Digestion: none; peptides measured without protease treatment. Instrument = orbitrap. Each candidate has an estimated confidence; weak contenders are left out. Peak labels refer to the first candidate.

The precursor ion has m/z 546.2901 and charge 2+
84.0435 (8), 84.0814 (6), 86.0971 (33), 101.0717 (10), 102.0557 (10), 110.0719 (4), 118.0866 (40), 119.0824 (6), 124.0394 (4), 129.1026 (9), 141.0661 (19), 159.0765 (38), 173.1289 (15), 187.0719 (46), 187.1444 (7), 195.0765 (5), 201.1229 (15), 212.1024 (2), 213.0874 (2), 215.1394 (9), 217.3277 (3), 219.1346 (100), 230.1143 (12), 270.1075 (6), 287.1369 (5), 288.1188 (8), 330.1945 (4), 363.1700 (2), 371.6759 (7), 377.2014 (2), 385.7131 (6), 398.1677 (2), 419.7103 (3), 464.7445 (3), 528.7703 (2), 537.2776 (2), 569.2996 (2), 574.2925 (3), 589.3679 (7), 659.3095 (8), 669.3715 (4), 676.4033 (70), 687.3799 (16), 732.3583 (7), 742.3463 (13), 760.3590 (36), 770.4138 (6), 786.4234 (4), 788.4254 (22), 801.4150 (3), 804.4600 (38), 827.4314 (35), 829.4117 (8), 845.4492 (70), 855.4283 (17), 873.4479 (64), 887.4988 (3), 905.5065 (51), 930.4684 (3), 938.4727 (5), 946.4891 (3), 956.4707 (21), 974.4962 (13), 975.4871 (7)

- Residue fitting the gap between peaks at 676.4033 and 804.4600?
  The spacing comes out at 128.0567. That corresponds to glutamine (Q), residue mass 128.0586.

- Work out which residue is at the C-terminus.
  Valine, i.e. V.

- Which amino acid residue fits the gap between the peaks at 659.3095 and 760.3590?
  Peak-to-peak difference 101.0495; matches threonine (T), residue mass 101.0477.

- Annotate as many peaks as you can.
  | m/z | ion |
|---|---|
| 118.0866 | y1 |
| 219.1346 | y2 |
| 589.3679 | y5 |
| 676.4033 | y6 |
| 804.4600 | y7 |
| 905.5065 | y8 |
| 187.0719 | b2 |
| 288.1188 | b3 |
| 659.3095 | b6 |
| 760.3590 | b7 |
| 873.4479 | b8 |
| 974.4962 | b9 |
| 201.1229 | y2-H2O |
| 330.1945 | y6-NH3²⁺ |
| 887.4988 | y8-H2O |
| 270.1075 | b3-H2O |
| 398.1677 | b4-H2O |
| 742.3463 | b7-H2O |
| 371.6759 | b7-H2O²⁺ |
| 855.4283 | b8-H2O |
| 956.4707 | b9-H2O |
| 159.0765 | a2 |
| 845.4492 | a8 |
| 537.2776 | parent-H2O²⁺ |
| 187.1444 | int(TI-CO) |
| 212.1024 | int(TQ-H2O) |
| 215.1394 | int(TI) |
| 230.1143 | int(TQ) |
| 84.0435 | imm E-H2O |
| 86.0971 | imm L/I |
| 101.0717 | imm Q |
| 102.0557 | imm E |

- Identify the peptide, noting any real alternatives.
  GETQSRTITV - 99%

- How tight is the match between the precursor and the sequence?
  Calculated m/z 546.2882 implies an error of +3.5 ppm.